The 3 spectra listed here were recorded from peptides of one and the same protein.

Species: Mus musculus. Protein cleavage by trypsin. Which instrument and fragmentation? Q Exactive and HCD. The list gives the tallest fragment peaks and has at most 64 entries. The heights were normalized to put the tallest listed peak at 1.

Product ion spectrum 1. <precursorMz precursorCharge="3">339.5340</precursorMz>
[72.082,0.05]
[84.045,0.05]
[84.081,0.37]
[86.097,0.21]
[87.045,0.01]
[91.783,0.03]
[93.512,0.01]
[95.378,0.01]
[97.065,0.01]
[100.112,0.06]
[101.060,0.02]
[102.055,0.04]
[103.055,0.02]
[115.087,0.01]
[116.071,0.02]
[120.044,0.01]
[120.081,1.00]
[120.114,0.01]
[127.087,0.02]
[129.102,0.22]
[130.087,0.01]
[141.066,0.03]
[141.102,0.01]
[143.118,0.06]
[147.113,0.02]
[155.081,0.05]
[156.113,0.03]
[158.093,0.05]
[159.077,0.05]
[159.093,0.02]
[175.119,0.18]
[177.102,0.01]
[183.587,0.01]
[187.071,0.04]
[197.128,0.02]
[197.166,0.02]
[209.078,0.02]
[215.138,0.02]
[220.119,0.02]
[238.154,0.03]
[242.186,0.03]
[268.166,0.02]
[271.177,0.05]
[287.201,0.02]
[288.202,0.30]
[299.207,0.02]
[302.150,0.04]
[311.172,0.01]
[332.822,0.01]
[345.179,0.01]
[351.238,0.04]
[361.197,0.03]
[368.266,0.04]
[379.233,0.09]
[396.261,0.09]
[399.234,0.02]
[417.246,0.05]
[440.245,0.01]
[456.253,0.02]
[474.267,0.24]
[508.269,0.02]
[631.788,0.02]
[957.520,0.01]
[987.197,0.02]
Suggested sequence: KLPGFGEIR - firm, 99%
Annotation: 84.045 imm(E-H2O), 84.081 imm(K-NH3), 86.097 imm(L/I), 102.055 imm(E), 120.081 imm(F), 127.087 int(PG-CO), 155.081 int(PG), 158.093 y(1)-NH3, 159.077 int(GE-CO), 175.119 y(1), 187.071 int(GE), 242.186 b(2), 268.166 int(LPG), 271.177 y(2)-NH3, 288.202 y(2), 302.150 int(PGF), 311.172 y(5)²⁺, 368.266 a(4), 379.233 b(4)-NH3, 396.261 b(4), 399.234 y(3)-H2O, 417.246 y(3), 456.253 y(4)-H2O, 474.267 y(4)

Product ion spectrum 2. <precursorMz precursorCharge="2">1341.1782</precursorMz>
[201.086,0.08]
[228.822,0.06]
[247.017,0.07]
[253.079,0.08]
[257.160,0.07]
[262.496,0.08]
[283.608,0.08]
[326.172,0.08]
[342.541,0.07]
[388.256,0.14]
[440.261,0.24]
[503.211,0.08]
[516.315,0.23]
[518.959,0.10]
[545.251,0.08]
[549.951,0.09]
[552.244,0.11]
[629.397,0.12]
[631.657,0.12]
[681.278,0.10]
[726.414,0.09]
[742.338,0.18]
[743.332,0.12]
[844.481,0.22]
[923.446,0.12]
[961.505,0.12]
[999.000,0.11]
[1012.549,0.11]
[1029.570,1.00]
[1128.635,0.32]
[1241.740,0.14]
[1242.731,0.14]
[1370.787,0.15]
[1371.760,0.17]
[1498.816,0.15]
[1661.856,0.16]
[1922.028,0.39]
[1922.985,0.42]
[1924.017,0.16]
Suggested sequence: AELTNSGSPYYQELVGQSQLQLQK - firm, 99%
Annotation: 201.086 b(2), 257.160 y(2)-H2O, 388.256 y(3), 516.315 y(4), 552.244 int(PYYQ), 629.397 y(5), 742.338 b(8)-H2O, 743.332 b(8)-NH3, 844.481 y(7), 961.505 y(16)²⁺, 1012.549 y(9)-NH3, 1029.570 y(9), 1128.635 y(10), 1241.740 y(11), 1370.787 y(12), 1498.816 y(13), 1661.856 y(14), 1922.028 y(16)

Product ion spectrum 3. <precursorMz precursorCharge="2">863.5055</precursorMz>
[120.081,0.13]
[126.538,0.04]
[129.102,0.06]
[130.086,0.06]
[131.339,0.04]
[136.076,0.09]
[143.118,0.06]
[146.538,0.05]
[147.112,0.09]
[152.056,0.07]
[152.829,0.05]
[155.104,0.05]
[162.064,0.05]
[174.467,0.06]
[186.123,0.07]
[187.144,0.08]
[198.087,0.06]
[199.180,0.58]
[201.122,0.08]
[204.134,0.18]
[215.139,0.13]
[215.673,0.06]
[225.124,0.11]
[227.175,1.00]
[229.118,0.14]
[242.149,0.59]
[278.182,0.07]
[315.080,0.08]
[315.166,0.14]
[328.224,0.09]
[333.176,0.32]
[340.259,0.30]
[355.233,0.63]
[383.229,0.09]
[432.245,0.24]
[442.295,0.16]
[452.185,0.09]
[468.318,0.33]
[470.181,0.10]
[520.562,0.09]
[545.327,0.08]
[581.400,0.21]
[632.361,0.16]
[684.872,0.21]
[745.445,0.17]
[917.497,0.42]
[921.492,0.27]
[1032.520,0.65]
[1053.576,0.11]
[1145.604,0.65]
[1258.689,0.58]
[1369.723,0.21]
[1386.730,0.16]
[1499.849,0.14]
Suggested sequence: LIIQLLDGDLSLVEGK - firm, 99%
Annotation: 129.102 y(1)-H2O, 130.086 y(1)-NH3, 147.112 y(1), 186.123 y(2)-H2O, 199.180 a(2), 201.122 int(LS), 204.134 y(2), 227.175 b(2), 229.118 int(LD), 242.149 int(IQ), 315.166 y(3)-H2O, 333.176 y(3), 340.259 b(3), 355.233 int(IIQ), 432.245 y(4), 468.318 b(4), 545.327 y(5), 581.400 b(5), 632.361 y(6), 684.872 y(13)-H2O²⁺, 745.445 y(7), 917.497 y(9), 1032.520 y(10), 1145.604 y(11), 1258.689 y(12), 1369.723 y(13)-NH3

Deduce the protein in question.
Interphotoreceptor matrix proteoglycan 1 (Impg1, Q8R1W8).

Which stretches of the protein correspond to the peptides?
AELTNSGSPYYQELVGQSQLQLQK (252-275), KLPGFGEIR (279-287), LIIQLLDGDLSLVEGK (360-375).

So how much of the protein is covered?
Sequence coverage is 6% (49 of 798 residues).